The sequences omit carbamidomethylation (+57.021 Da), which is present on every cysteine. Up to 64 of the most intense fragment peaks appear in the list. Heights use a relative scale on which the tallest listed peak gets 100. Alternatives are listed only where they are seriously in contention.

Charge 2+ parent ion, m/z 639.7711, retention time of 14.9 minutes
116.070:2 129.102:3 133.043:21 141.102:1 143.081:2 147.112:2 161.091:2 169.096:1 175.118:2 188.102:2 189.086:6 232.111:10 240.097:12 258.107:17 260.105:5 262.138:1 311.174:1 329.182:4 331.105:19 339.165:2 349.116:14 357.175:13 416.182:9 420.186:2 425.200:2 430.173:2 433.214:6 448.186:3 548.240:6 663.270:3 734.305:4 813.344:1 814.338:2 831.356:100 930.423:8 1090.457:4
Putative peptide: STCVPADDNSGR (99%)
Modified residues: only the fixed ones | Bonds covered: 8 of 11 | Protein: Single domain-containing protein (100113619, A0A7M7G4M6) | Residues whose order the peaks leave open: S1-T2, N9-G11
Peak annotations: 133.043 imm(C(cam)); 141.102 int(PA-CO); 161.091 a2; 169.096 int(PA); 175.118 y1; 189.086 b2; 232.111 int(CV-CO); 260.105 int(CV); 331.105 b3-H2O; 349.116 b3; 416.182 y8++; 430.173 b4-H2O; 433.214 y4; 448.186 b4; 548.240 y5; 663.270 y6; 734.305 y7; 813.344 y8-H2O; 831.356 y8; 930.423 y9; 1090.457 y10

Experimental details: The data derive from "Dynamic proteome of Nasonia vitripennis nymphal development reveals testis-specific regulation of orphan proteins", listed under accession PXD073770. Source organism: Nasonia vitripennis. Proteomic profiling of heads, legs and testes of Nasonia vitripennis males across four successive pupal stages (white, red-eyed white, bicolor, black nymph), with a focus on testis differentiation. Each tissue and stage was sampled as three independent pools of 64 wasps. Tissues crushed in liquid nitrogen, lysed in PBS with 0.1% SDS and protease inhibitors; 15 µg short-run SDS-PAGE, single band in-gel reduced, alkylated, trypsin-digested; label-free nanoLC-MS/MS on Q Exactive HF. The peptides come from proteins digested with trypsin. Measurements were performed with Q Exactive HF as the instrument.